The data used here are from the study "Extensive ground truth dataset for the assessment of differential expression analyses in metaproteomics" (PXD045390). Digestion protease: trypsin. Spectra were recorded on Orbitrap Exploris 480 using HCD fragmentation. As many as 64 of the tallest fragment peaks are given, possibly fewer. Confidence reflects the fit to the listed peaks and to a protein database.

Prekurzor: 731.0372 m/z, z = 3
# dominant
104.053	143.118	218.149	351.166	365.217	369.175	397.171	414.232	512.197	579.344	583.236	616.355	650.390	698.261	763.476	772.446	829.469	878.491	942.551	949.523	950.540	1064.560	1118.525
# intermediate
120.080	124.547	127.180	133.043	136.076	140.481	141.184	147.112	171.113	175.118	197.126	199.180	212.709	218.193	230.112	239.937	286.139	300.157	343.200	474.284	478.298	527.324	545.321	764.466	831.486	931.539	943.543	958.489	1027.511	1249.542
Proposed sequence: TGALAIGSSEAC(+57.02)MLGGVAAWLR
P(correct): 99%
Next best: none found
Modifications: carbamidomethylation on C12
Elemental formula: C94H155N27O29S2
Precursor mass error: -1.3 ppm
Explained intensity: 32%
Bond coverage: 13 of 21
Measured neutral mass: 2190.090 Da
Residues whose order the peaks leave open: T1-A3, G7-A11, G16-V17, W20-L21
Fragment matches: 175.12 [y1+], 474.28 [y3+], 545.32 [y4+], 616.36 [y5+], 772.45 [y7+], 829.47 [y8+], 942.55 [y9+], 230.11 [b3+], 343.20 [b4+], 414.23 [b5+], 527.32 [b6+], 958.49 [b11+], 1118.53 [b12+], 1249.54 [b13+], 104.05 [imm. M], 133.04 [imm. C(cam)]